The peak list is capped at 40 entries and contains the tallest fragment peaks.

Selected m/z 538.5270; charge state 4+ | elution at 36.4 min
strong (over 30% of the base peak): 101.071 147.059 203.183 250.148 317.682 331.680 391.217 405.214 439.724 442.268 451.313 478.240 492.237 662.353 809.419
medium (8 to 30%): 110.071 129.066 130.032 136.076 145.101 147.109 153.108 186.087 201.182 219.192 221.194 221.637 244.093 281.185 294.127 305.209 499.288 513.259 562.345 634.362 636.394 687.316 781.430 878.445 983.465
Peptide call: (itraq8)-HGYFC(pam)FQDAAGQK(itraq8)
Certainty: 90%
Mods: an iTRAQ 8-plex tag on the N-terminus, propionamide on C5 and an iTRAQ 8-plex tag on K13 | Chemical formula: C83[13C]14H143N25[15N]2O26S | Calculated mass: 2150.0829 Da | Precursor mass error: -1.8 ppm | Intensity explained: 57%
Marked peaks: 451.313 [y(1)], 331.680 [b(3)^2], 405.214 [b(4)^2], 492.237 [b(5)^2], 101.071 [Imm-Q], 442.268 [b(1)], 809.419 [b(4)], 662.353 [b(3)], 250.148 [b(2)^2], 636.394 [y(3)], 499.288 [b(2)], 110.071 [Imm-H], 129.066 [AG internal], 136.076 [Imm-Y], 305.209 [cleaved tag], 983.465 [b(5)], 221.637 [b(1)^2], 244.093 [QD internal], 687.316 [b(8)^2], 562.345 [y(2)-NH3], 186.087 [GQ internal], 634.362 [a(3)], 781.430 [a(4)]

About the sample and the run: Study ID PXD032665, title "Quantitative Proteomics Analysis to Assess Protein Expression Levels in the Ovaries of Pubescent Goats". The sample analysed here came from Capra hircus. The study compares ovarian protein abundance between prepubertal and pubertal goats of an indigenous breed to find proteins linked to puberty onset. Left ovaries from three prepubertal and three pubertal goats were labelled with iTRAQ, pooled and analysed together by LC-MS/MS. Sample conditions: strain: Anhui white goat; material: ovary; itraq mix: prepubertal and pubertal ovaries. Proteins were digested with trypsin. Note that the instrument was Q Exactive HF.